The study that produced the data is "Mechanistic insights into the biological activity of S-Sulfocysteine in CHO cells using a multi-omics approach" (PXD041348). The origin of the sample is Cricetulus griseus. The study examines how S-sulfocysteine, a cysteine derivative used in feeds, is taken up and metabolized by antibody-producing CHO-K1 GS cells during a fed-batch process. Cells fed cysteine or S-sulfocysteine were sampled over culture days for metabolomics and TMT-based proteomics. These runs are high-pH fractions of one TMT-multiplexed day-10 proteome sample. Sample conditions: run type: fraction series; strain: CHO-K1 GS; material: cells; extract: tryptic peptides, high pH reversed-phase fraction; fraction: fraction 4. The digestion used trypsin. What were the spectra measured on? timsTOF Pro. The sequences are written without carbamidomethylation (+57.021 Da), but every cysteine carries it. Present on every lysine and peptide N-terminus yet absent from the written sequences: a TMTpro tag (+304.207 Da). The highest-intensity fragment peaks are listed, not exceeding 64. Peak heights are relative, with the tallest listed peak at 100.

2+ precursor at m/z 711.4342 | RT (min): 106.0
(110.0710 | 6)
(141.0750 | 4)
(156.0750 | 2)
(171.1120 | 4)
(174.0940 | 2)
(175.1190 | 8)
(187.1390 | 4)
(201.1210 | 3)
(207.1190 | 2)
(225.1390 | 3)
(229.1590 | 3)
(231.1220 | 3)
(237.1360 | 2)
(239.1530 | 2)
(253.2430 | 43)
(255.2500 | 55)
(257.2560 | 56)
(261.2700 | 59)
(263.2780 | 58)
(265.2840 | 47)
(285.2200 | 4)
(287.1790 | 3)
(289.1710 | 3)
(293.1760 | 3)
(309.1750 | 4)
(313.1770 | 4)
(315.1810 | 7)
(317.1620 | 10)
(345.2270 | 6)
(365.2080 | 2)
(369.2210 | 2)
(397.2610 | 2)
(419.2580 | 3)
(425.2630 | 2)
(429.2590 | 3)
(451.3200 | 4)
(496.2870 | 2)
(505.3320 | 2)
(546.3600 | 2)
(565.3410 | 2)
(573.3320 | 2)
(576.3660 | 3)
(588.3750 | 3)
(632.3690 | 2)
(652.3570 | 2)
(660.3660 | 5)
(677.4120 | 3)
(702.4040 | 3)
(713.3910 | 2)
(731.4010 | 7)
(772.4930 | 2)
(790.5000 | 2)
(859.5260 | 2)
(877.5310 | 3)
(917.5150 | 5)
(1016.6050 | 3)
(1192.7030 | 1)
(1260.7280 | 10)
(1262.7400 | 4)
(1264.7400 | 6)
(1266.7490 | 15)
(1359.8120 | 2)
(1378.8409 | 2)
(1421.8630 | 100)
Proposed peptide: TVATLSVLGTR 90%
Modifications: only the fixed ones
Monoisotopic mass: 1420.8574 Da
Precursor error: -2.5 ppm
Intensity explained: 22%
Bonds covered: 7 of 10
Measured neutral mass: 1420.854 Da
Order not shown by the fragments: V7-T10
Identified fragments: 175.1190 (y1); 632.3690 (y6); 1016.6050 (y10); 505.3320 (b2); 576.3660 (b3); 677.4120 (b4); 790.5000 (b5); 877.5310 (b6); 315.1810 (y3-H2O); 772.4930 (b5-H2O); 859.5260 (b6-H2O); 1421.8630 (p)